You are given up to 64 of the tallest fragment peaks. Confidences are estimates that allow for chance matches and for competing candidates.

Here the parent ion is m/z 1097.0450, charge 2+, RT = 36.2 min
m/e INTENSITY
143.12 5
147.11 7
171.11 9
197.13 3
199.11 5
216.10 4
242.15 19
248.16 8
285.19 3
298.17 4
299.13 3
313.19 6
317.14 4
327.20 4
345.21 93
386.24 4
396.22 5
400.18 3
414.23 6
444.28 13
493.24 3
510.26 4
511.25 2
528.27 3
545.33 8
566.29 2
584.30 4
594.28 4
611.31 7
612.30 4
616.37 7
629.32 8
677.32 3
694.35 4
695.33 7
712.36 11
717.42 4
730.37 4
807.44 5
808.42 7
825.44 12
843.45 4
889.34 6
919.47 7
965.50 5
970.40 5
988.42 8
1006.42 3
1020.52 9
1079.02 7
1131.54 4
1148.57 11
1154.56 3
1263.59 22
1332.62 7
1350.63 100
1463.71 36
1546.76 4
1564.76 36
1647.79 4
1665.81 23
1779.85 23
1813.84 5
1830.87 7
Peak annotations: 147.11: y1, 248.16: y2, 345.21: y3, 444.28: y4, 545.33: y5, 616.37: y6, 717.42: y7, 919.47: y9, 1020.52: y10, 1148.57: y11, 1263.59: y12, 1350.63: y13, 1463.71: y14, 1564.76: y15, 1665.81: y16, 1779.85: y17, 171.11: b2, 242.15: b3, 313.19: b4, 414.23: b5, 528.27: b6, 629.32: b7, 730.37: b8, 843.45: b9, 327.20: y3-H2O, 1131.54: y11-NH3, 1332.62: y13-H2O, 1546.76: y15-H2O, 1647.79: y16-H2O, 396.22: b5-H2O, 510.26: b6-H2O, 511.25: b6-NH3, 611.31: b7-H2O, 612.30: b7-NH3, 712.36: b8-H2O, 825.44: b9-H2O, 1830.87: b19-H2O, 143.12: a2, 285.19: a4, 386.24: a5, 197.13: internal VP, 199.11: internal PT, 216.10: internal TN, 298.17: internal TVP, 299.13: internal TNT-H2O, 317.14: internal TNT
First choice: GLAATNTTISDQTDSTATVPTK
Match probability: 0.99
Elemental formula: C90H153N25O38
Calculated monoisotopic mass: 2192.0808 Da
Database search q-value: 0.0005
Source protein: Alpha,alpha-trehalose-phosphate synthase [UDP-forming] 5 (TPS5, O23617)
Species: Arabidopsis thaliana
Residues the ladder does not order: G1-L2, D14-S15

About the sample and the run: Organism of origin: Arabidopsis thaliana. Peptides were generated by digestion with trypsin.